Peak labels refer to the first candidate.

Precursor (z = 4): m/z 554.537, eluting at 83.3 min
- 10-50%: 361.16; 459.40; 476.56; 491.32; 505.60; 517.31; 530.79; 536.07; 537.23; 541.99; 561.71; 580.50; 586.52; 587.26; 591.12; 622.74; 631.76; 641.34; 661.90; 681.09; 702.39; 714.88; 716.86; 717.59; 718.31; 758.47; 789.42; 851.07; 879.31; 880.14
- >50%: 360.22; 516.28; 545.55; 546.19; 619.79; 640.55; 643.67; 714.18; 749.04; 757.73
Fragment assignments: [(640.55, "b12^2+"), (516.28, "y5"), (360.22, "y3"), (714.18, "b13^2+"), (757.73, "b14^2+"), (879.31, "b16^2+"), (505.60, "b14^3+"), (517.31, "y5 isotope"), (537.23, "b5"), (459.40, "y4"), (586.52, "b16^3+"), (591.12, "b11^2+"), (361.16, "y3 isotope"), (476.56, "b13^3+"), (702.39, "y6"), (789.42, "y7")]
Leading candidate: LTGKHETADINVFSWGVANR
Confidence: very strong, 99%
Mods: none; Elemental formula: C98H151N29O30; Monoisotopic mass: 2214.1182 Da; Bonds covered: 8 of 19; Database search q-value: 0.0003; Neutral mass: 2214.119 Da; Order not shown by the fragments: L1-H5, E6-N11, A18-R20

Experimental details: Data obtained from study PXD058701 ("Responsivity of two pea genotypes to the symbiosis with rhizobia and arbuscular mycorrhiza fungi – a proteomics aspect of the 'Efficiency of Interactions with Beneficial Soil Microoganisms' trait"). The origin of the sample is Lathyrus oleraceus. Recorded for this sample: strain: k-3358 (low responsive); material: root; treatment: non-inoculated control; time: 4 weeks growth; medium: non-sterile soil. Proteolytic enzyme: trypsin. Precursors were fragmented using CID; instrument: LTQ Orbitrap. Fragments were measured at unit resolution, so match them within 0.5 m/z.